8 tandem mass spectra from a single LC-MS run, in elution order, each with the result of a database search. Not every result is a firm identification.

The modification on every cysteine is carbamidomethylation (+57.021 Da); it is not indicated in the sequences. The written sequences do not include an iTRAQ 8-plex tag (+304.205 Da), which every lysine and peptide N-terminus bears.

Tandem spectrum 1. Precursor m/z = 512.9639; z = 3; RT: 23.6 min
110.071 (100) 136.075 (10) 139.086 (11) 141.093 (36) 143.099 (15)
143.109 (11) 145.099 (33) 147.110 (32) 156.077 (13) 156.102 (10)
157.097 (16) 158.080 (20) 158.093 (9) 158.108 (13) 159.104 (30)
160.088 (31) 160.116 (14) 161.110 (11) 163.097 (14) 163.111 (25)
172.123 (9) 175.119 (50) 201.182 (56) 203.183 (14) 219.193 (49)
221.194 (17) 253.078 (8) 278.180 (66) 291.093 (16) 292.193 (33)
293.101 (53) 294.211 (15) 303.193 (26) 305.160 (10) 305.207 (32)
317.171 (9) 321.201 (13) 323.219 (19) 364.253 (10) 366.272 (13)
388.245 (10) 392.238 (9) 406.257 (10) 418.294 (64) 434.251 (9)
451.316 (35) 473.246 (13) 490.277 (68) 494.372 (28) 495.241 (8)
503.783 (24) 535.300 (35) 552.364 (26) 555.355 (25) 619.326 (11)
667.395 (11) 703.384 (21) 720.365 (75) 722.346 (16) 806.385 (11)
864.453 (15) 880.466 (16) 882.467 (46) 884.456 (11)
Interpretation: IHVTDN[Deamidated]TK - good, 90%
Elemental formula: C53[13C]14H113N17[15N]2O21 | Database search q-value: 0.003 | From protein: CAP-Gly domain-containing protein (C7M84_013126, A0A3R7PEQ3) | Precursor neutral mass: 1535.870 Da
Explained peaks:
110.071 (100)(imm(H)) 136.075 (10)(?) 139.086 (11)(?) 141.093 (36)(?) 143.099 (15)(?)
143.109 (11)(?) 145.099 (33)(?) 147.110 (32)(?) 156.077 (13)(?) 156.102 (10)(?)
157.097 (16)(?) 158.080 (20)(?) 158.093 (9)(?) 158.108 (13)(?) 159.104 (30)(?)
160.088 (31)(?) 160.116 (14)(?) 161.110 (11)(?) 163.097 (14)(?) 163.111 (25)(?)
172.123 (9)(?) 175.119 (50)(?) 201.182 (56)(?) 203.183 (14)(?) 219.193 (49)(?)
221.194 (17)(?) 253.078 (8)(?) 278.180 (66)(b2 2+) 291.093 (16)(?) 292.193 (33)(?)
293.101 (53)(?) 294.211 (15)(?) 303.193 (26)(?) 305.160 (10)(?) 305.207 (32)(?)
317.171 (9)(?) 321.201 (13)(?) 323.219 (19)(?) 364.253 (10)(?) 366.272 (13)(?)
388.245 (10)(?) 392.238 (9)(?) 406.257 (10)(?) 418.294 (64)(b1) 434.251 (9)(?)
451.316 (35)(y1) 473.246 (13)(?) 490.277 (68)(?) 494.372 (28)(?) 495.241 (8)(?)
503.783 (24)(?) 535.300 (35)(?) 552.364 (26)(y2) 555.355 (25)(b2) 619.326 (11)(?)
667.395 (11)(y3) 703.384 (21)(?) 720.365 (75)(?) 722.346 (16)(?) 806.385 (11)(?)
864.453 (15)(?) 880.466 (16)(?) 882.467 (46)(?) 884.456 (11)(?)

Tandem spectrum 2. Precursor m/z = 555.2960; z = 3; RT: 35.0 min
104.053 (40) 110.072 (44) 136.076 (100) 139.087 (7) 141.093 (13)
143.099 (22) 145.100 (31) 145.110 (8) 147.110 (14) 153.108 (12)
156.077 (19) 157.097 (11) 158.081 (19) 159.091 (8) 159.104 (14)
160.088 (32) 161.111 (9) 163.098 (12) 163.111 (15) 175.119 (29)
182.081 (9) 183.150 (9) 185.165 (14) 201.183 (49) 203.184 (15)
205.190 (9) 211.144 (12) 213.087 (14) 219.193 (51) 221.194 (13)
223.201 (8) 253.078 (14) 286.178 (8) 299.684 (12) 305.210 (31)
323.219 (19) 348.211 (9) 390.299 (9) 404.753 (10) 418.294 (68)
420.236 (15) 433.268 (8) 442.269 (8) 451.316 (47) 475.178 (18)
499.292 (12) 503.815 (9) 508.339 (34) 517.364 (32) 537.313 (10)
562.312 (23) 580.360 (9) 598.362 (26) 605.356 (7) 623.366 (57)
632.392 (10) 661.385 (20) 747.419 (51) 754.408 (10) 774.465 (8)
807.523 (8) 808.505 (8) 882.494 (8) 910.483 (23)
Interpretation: LVN[Deamidated]DYMN[Deamidated]GK - firm, 99%
Elemental formula: C59[13C]14H118N16[15N]2O23S | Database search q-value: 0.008 | From protein: S-(hydroxymethyl)glutathione dehydrogenase (C7M84_023833, A0A423U2V1) | Precursor neutral mass: 1662.866 Da
Explained peaks:
104.053 (40)(imm(M)) 110.072 (44)(?) 136.076 (100)(imm(Y)) 139.087 (7)(?) 141.093 (13)(?)
143.099 (22)(?) 145.100 (31)(?) 145.110 (8)(?) 147.110 (14)(?) 153.108 (12)(?)
156.077 (19)(?) 157.097 (11)(?) 158.081 (19)(?) 159.091 (8)(?) 159.104 (14)(?)
160.088 (32)(?) 161.111 (9)(?) 163.098 (12)(?) 163.111 (15)(?) 175.119 (29)(?)
182.081 (9)(?) 183.150 (9)(?) 185.165 (14)(?) 201.183 (49)(?) 203.184 (15)(?)
205.190 (9)(?) 211.144 (12)(?) 213.087 (14)(?) 219.193 (51)(?) 221.194 (13)(?)
223.201 (8)(?) 253.078 (14)(?) 286.178 (8)(?) 299.684 (12)(?) 305.210 (31)(intact tag)
323.219 (19)(?) 348.211 (9)(?) 390.299 (9)(a1) 404.753 (10)(?) 418.294 (68)(b1)
420.236 (15)(?) 433.268 (8)(?) 442.269 (8)(?) 451.316 (47)(y1) 475.178 (18)(?)
499.292 (12)(?) 503.815 (9)(?) 508.339 (34)(y2) 517.364 (32)(b2) 537.313 (10)(?)
562.312 (23)(?) 580.360 (9)(?) 598.362 (26)(?) 605.356 (7)(y3-H2O) 623.366 (57)(y3)
632.392 (10)(b3) 661.385 (20)(?) 747.419 (51)(b4) 754.408 (10)(y4) 774.465 (8)(?)
807.523 (8)(?) 808.505 (8)(?) 882.494 (8)(?) 910.483 (23)(b5)

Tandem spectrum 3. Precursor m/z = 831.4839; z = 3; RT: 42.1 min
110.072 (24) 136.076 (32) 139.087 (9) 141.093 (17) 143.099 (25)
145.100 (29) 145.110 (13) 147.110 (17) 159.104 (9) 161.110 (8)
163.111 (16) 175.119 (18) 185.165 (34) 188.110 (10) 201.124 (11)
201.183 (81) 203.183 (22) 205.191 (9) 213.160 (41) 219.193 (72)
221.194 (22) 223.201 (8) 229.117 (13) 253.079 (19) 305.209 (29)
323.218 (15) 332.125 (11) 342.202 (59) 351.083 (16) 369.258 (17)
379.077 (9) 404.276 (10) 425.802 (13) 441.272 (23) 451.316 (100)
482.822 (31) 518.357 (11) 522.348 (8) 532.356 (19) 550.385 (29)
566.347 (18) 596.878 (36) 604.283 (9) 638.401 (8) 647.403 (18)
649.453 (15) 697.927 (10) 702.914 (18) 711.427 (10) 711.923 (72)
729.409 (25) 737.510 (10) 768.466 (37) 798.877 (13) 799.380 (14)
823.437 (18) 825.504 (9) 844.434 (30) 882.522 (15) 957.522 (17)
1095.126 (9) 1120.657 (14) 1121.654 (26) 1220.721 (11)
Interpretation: KINVETELIDYDK - firm, 99%
Elemental formula: C91[13C]21H186N25[15N]3O34 | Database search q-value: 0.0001 | From protein: Serine hydroxymethyltransferase (C7M84_015982, A0A3R7QFR9) | Precursor neutral mass: 2491.430 Da
Explained peaks:
110.072 (24)(?) 136.076 (32)(imm(Y)) 139.087 (9)(?) 141.093 (17)(?) 143.099 (25)(?)
145.100 (29)(?) 145.110 (13)(?) 147.110 (17)(?) 159.104 (9)(?) 161.110 (8)(?)
163.111 (16)(?) 175.119 (18)(?) 185.165 (34)(?) 188.110 (10)(?) 201.124 (11)(?)
201.183 (81)(?) 203.183 (22)(?) 205.191 (9)(?) 213.160 (41)(?) 219.193 (72)(?)
221.194 (22)(?) 223.201 (8)(?) 229.117 (13)(?) 253.079 (19)(?) 305.209 (29)(?)
323.218 (15)(?) 332.125 (11)(?) 342.202 (59)(internal LID) 351.083 (16)(?) 369.258 (17)(b1 2+)
379.077 (9)(?) 404.276 (10)(?) 425.802 (13)(b2 2+) 441.272 (23)(?) 451.316 (100)(y1)
482.822 (31)(b3 2+) 518.357 (11)(?) 522.348 (8)(?) 532.356 (19)(b4 2+) 550.385 (29)(?)
566.347 (18)(y2) 596.878 (36)(b5 2+) 604.283 (9)(?) 638.401 (8)(b6-H2O 2+) 647.403 (18)(b6 2+)
649.453 (15)(?) 697.927 (10)(?) 702.914 (18)(b7-H2O 2+) 711.427 (10)(?) 711.923 (72)(b7 2+)
729.409 (25)(y3) 737.510 (10)(b1) 768.466 (37)(b8 2+) 798.877 (13)(?) 799.380 (14)(?)
823.437 (18)(?) 825.504 (9)(?) 844.434 (30)(y4) 882.522 (15)(b10 2+) 957.522 (17)(y5)
1095.126 (9)(?) 1120.657 (14)(?) 1121.654 (26)(?) 1220.721 (11)(?)

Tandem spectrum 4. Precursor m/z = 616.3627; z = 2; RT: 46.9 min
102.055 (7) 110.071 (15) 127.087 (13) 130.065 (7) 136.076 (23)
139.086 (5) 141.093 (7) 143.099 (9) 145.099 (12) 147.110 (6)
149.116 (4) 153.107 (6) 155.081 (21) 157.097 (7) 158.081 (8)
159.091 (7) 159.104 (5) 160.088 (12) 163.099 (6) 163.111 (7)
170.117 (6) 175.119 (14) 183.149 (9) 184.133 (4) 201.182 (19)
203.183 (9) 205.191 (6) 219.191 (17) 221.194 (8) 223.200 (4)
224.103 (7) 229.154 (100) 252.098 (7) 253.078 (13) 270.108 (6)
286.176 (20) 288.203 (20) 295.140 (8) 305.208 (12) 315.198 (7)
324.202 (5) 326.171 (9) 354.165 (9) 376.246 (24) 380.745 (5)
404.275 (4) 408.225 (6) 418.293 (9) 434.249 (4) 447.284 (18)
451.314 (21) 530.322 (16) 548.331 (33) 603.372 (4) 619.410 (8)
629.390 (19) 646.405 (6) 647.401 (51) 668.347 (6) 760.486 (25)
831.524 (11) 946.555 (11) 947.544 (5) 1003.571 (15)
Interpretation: AATVIADGPL - firm, 99%
Elemental formula: C48[13C]7H94N13[15N]O17 | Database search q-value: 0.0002 | From protein: Putative cAMP-dependent protein kinase type I regulatory subunit isoform X2 (C7M84_011739, A0A423T0U4) | Precursor neutral mass: 1230.711 Da
Explained peaks:
102.055 (7)(?) 110.071 (15)(?) 127.087 (13)(internal GP-CO) 130.065 (7)(?) 136.076 (23)(?)
139.086 (5)(?) 141.093 (7)(?) 143.099 (9)(?) 145.099 (12)(?) 147.110 (6)(?)
149.116 (4)(?) 153.107 (6)(?) 155.081 (21)(internal GP) 157.097 (7)(?) 158.081 (8)(?)
159.091 (7)(?) 159.104 (5)(?) 160.088 (12)(?) 163.099 (6)(?) 163.111 (7)(?)
170.117 (6)(?) 175.119 (14)(?) 183.149 (9)(?) 184.133 (4)(?) 201.182 (19)(?)
203.183 (9)(?) 205.191 (6)(?) 219.191 (17)(?) 221.194 (8)(?) 223.200 (4)(?)
224.103 (7)(?) 229.154 (100)(y2) 252.098 (7)(?) 253.078 (13)(?) 270.108 (6)(internal DGP)
286.176 (20)(y3) 288.203 (20)(?) 295.140 (8)(?) 305.208 (12)(?) 315.198 (7)(?)
324.202 (5)(?) 326.171 (9)(?) 354.165 (9)(?) 376.246 (24)(b1) 380.745 (5)(?)
404.275 (4)(?) 408.225 (6)(?) 418.293 (9)(?) 434.249 (4)(?) 447.284 (18)(b2)
451.314 (21)(?) 530.322 (16)(b3-H2O) 548.331 (33)(b3) 603.372 (4)(?) 619.410 (8)(a4)
629.390 (19)(b4-H2O) 646.405 (6)(?) 647.401 (51)(b4) 668.347 (6)(?) 760.486 (25)(b5)
831.524 (11)(b6) 946.555 (11)(b7) 947.544 (5)(?) 1003.571 (15)(b8)

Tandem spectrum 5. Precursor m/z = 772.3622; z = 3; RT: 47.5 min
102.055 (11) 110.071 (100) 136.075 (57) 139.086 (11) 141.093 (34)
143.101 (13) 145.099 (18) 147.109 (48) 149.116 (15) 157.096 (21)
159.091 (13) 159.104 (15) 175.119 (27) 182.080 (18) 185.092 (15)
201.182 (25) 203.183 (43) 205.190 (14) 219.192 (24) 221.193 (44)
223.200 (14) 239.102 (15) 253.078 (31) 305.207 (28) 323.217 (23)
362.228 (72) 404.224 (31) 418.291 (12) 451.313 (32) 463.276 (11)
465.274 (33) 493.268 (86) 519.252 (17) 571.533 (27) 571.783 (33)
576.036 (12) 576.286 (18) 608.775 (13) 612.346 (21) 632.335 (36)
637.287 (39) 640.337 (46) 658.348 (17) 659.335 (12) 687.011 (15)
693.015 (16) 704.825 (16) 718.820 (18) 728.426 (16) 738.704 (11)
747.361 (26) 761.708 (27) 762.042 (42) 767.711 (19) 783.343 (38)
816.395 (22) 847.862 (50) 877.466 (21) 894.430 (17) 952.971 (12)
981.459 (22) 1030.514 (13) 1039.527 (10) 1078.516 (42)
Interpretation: MAHGDLDGDGYEEVIVAGY - good, 85%
Elemental formula: C94[13C]7H151N24[15N]O35S | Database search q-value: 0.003 | Precursor neutral mass: 2314.065 Da
Explained peaks:
102.055 (11)(imm(E)) 110.071 (100)(imm(H)) 136.075 (57)(imm(Y)) 139.086 (11)(?) 141.093 (34)(?)
143.101 (13)(?) 145.099 (18)(?) 147.109 (48)(?) 149.116 (15)(?) 157.096 (21)(?)
159.091 (13)(?) 159.104 (15)(?) 175.119 (27)(?) 182.080 (18)(y1) 185.092 (15)(?)
201.182 (25)(?) 203.183 (43)(?) 205.190 (14)(?) 219.192 (24)(?) 221.193 (44)(?)
223.200 (14)(?) 239.102 (15)(y2) 253.078 (31)(?) 305.207 (28)(?) 323.217 (23)(?)
362.228 (72)(?) 404.224 (31)(?) 418.291 (12)(?) 451.313 (32)(?) 463.276 (11)(?)
465.274 (33)(?) 493.268 (86)(?) 519.252 (17)(?) 571.533 (27)(?) 571.783 (33)(?)
576.036 (12)(?) 576.286 (18)(?) 608.775 (13)(b9 2+) 612.346 (21)(?) 632.335 (36)(?)
637.287 (39)(b10 2+) 640.337 (46)(?) 658.348 (17)(?) 659.335 (12)(?) 687.011 (15)(?)
693.015 (16)(?) 704.825 (16)(?) 718.820 (18)(b11 2+) 728.426 (16)(?) 738.704 (11)(?)
747.361 (26)(?) 761.708 (27)(?) 762.042 (42)(?) 767.711 (19)(?) 783.343 (38)(b12 2+)
816.395 (22)(b5) 847.862 (50)(b13 2+) 877.466 (21)(?) 894.430 (17)(?) 952.971 (12)(?)
981.459 (22)(?) 1030.514 (13)(?) 1039.527 (10)(?) 1078.516 (42)(?)

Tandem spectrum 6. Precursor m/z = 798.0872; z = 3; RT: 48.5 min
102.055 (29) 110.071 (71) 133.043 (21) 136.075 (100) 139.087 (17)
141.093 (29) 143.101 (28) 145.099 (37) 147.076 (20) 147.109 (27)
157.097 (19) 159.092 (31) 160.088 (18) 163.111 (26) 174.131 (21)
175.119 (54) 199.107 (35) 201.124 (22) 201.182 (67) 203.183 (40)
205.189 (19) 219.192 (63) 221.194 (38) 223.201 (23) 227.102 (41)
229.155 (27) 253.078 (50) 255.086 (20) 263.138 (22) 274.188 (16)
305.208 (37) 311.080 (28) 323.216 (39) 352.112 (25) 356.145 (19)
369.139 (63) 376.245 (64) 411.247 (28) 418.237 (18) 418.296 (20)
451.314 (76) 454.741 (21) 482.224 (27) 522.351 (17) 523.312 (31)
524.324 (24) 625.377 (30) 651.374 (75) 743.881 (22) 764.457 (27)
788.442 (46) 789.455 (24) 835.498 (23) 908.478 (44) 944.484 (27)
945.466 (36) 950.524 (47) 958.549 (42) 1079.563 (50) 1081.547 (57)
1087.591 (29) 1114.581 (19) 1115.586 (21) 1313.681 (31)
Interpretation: AFQLADEPEEGLYTIHVR - firm, 99%
Elemental formula: C101[13C]7H166N27[15N]O33 | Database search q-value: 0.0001 | From protein: Alpha-2-macroglobulin (C7M84_021346, A0A423S9R2) | Precursor neutral mass: 2391.240 Da
Explained peaks:
102.055 (29)(imm(E)) 110.071 (71)(imm(H)) 133.043 (21)(?) 136.075 (100)(imm(Y)) 139.087 (17)(?)
141.093 (29)(?) 143.101 (28)(?) 145.099 (37)(?) 147.076 (20)(?) 147.109 (27)(?)
157.097 (19)(?) 159.092 (31)(?) 160.088 (18)(?) 163.111 (26)(?) 174.131 (21)(?)
175.119 (54)(y1) 199.107 (35)(?) 201.124 (22)(?) 201.182 (67)(?) 203.183 (40)(?)
205.189 (19)(?) 219.192 (63)(?) 221.194 (38)(?) 223.201 (23)(?) 227.102 (41)(?)
229.155 (27)(?) 253.078 (50)(?) 255.086 (20)(?) 263.138 (22)(?) 274.188 (16)(y2)
305.208 (37)(?) 311.080 (28)(?) 323.216 (39)(?) 352.112 (25)(?) 356.145 (19)(internal EPE)
369.139 (63)(?) 376.245 (64)(b1) 411.247 (28)(y3) 418.237 (18)(?) 418.296 (20)(?)
451.314 (76)(?) 454.741 (21)(?) 482.224 (27)(?) 522.351 (17)(?) 523.312 (31)(b2)
524.324 (24)(y4) 625.377 (30)(y5) 651.374 (75)(b3) 743.881 (22)(?) 764.457 (27)(b4)
788.442 (46)(y6) 789.455 (24)(?) 835.498 (23)(b5) 908.478 (44)(?) 944.484 (27)(?)
945.466 (36)(?) 950.524 (47)(b6) 958.549 (42)(y8) 1079.563 (50)(b7) 1081.547 (57)(?)
1087.591 (29)(y9) 1114.581 (19)(?) 1115.586 (21)(?) 1313.681 (31)(y11)

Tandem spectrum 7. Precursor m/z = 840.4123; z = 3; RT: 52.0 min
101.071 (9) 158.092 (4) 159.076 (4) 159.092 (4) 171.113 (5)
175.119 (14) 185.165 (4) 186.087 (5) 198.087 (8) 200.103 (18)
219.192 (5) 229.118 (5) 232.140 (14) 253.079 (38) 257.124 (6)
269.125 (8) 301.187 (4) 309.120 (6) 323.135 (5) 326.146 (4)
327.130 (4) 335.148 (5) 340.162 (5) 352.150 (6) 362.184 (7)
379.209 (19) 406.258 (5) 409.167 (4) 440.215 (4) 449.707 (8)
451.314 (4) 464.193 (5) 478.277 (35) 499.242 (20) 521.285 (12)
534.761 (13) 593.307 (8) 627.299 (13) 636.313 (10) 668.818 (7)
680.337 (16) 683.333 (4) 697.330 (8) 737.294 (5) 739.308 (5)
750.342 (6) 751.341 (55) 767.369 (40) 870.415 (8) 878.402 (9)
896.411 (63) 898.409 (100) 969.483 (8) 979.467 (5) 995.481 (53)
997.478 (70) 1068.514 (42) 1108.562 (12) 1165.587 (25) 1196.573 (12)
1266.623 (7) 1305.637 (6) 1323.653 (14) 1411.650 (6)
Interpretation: TDDDFVAQGTGLVESSDVFGR - fair, 75%
Precursor neutral mass: 2518.215 Da
Explained peaks:
101.071 (9)(imm(Q)) 158.092 (4)(y1-NH3) 159.076 (4)(internal GT) 159.092 (4)(?) 171.113 (5)(internal VA)
175.119 (14)(y1) 185.165 (4)(?) 186.087 (5)(internal QG) 198.087 (8)(?) 200.103 (18)(internal AQ)
219.192 (5)(?) 229.118 (5)(internal VE) 232.140 (14)(y2) 253.079 (38)(?) 257.124 (6)(internal AQG)
269.125 (8)(?) 301.187 (4)(?) 309.120 (6)(?) 323.135 (5)(?) 326.146 (4)(?)
327.130 (4)(?) 335.148 (5)(?) 340.162 (5)(?) 352.150 (6)(?) 362.184 (7)(y3-NH3)
379.209 (19)(y3) 406.258 (5)(b1) 409.167 (4)(?) 440.215 (4)(?) 449.707 (8)(?)
451.314 (4)(?) 464.193 (5)(?) 478.277 (35)(y4) 499.242 (20)(?) 521.285 (12)(b2)
534.761 (13)(?) 593.307 (8)(y5) 627.299 (13)(?) 636.313 (10)(b3) 668.818 (7)(?)
680.337 (16)(y6) 683.333 (4)(?) 697.330 (8)(?) 737.294 (5)(?) 739.308 (5)(?)
750.342 (6)(y7-NH3) 751.341 (55)(b4) 767.369 (40)(y7) 870.415 (8)(a5) 878.402 (9)(y8-H2O)
896.411 (63)(y8) 898.409 (100)(b5) 969.483 (8)(a6) 979.467 (5)(b6-H2O) 995.481 (53)(y9)
997.478 (70)(b6) 1068.514 (42)(b7) 1108.562 (12)(y10) 1165.587 (25)(y11) 1196.573 (12)(b8)
1266.623 (7)(y12) 1305.637 (6)(y13-H2O) 1323.653 (14)(y13) 1411.650 (6)(?)

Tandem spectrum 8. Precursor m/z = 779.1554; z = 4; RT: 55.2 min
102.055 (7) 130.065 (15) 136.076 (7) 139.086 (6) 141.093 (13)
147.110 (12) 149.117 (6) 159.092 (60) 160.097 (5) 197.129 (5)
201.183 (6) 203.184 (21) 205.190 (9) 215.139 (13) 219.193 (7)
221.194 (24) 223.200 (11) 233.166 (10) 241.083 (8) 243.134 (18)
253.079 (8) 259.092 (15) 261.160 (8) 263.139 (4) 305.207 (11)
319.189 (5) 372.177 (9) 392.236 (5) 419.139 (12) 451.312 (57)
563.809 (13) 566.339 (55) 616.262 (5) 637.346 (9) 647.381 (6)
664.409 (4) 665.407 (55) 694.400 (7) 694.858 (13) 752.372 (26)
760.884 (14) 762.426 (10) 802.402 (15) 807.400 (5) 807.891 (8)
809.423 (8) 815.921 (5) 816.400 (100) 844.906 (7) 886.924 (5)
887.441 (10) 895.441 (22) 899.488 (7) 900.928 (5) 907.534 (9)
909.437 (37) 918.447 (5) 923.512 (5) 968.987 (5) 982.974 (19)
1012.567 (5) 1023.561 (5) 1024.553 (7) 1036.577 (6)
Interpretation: SLAADHLNFDDQWFLEEIVDK - firm, 99%
Elemental formula: C128[13C]14H213N33[15N]2O43 | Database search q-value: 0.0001 | From protein: Palmitoyl-protein thioesterase 1 (C7M84_011269, A0A423T1T1) | Precursor neutral mass: 3112.592 Da
Explained peaks:
102.055 (7)(imm(E)) 130.065 (15)(?) 136.076 (7)(?) 139.086 (6)(?) 141.093 (13)(?)
147.110 (12)(?) 149.117 (6)(?) 159.092 (60)(imm(W)) 160.097 (5)(imm(W) isotope) 197.129 (5)(?)
201.183 (6)(?) 203.184 (21)(?) 205.190 (9)(?) 215.139 (13)(internal LE-CO) 219.193 (7)(?)
221.194 (24)(?) 223.200 (11)(?) 233.166 (10)(internal FL-CO) 241.083 (8)(internal EE-H2O) 243.134 (18)(internal LE)
253.079 (8)(?) 259.092 (15)(internal EE) 261.160 (8)(internal FL) 263.139 (4)(?) 305.207 (11)(?)
319.189 (5)(?) 372.177 (9)(internal LEE) 392.236 (5)(b1) 419.139 (12)(?) 451.312 (57)(y1)
563.809 (13)(b8 2+) 566.339 (55)(y2) 616.262 (5)(?) 637.346 (9)(b9 2+) 647.381 (6)(?)
664.409 (4)(?) 665.407 (55)(y3) 694.400 (7)(?) 694.858 (13)(b10 2+) 752.372 (26)(b11 2+)
760.884 (14)(?) 762.426 (10)(b5) 802.402 (15)(?) 807.400 (5)(b12-H2O 2+) 807.891 (8)(b12-NH3 2+)
809.423 (8)(?) 815.921 (5)(?) 816.400 (100)(b12 2+) 844.906 (7)(?) 886.924 (5)(?)
887.441 (10)(?) 895.441 (22)(?) 899.488 (7)(b6) 900.928 (5)(b13-NH3 2+) 907.534 (9)(y5)
909.437 (37)(b13 2+) 918.447 (5)(?) 923.512 (5)(?) 968.987 (5)(?) 982.974 (19)(b14 2+)
1012.567 (5)(b7) 1023.561 (5)(?) 1024.553 (7)(?) 1036.577 (6)(y6)

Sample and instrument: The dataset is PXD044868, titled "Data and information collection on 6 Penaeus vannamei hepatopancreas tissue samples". Species: Penaeus vannamei. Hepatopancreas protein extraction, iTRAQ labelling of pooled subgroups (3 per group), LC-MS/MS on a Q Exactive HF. Digestion protease: trypsin. Spectrometer: Q Exactive HF.